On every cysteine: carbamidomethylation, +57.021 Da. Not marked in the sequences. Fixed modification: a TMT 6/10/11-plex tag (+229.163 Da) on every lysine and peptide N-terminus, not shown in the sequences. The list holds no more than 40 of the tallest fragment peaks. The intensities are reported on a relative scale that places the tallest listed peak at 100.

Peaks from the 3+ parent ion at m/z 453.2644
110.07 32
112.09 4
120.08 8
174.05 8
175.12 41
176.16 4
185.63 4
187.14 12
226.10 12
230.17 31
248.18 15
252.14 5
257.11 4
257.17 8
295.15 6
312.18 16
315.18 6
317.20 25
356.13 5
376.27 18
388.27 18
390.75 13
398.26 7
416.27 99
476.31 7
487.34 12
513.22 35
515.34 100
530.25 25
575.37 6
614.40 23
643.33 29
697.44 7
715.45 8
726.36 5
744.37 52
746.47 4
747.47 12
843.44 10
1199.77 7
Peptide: SVVVTLW[Dioxidation]HR, probability 90%
Modified residues: dioxidation on W7
Formula: C59[13C]4H101N16[15N]O16
Matched intensity: 80%
Measured neutral mass: 1356.771 Da
Explained peaks: 110.07 -> imm. H | 112.09 -> imm. R-NH3 | 175.12 -> y1+ | 230.17 -> cleaved tag | 257.11 -> y3-NH3++ | 295.15 -> y2-NH3+ | 312.18 -> y2+ | 317.20 -> b1+ | 356.13 -> internal W[Dioxidation]H | 388.27 -> a2+ | 398.26 -> b2-H2O+ | 416.27 -> b2+ | 487.34 -> a3+ | 513.22 -> y3-NH3+ | 515.34 -> b3+ | 530.25 -> y3+ | 614.40 -> b4+ | 643.33 -> y4+ | 697.44 -> b5-H2O+ | 715.45 -> b5+ | 726.36 -> y5-H2O+ | 744.37 -> y5+ | 843.44 -> y6+

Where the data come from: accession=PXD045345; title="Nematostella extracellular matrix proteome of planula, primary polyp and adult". Biological source: Nematostella vectensis. Sample details: material: decellularized mesoglea (extracellular matrix). The digestion used trypsin. The data come from Q Exactive.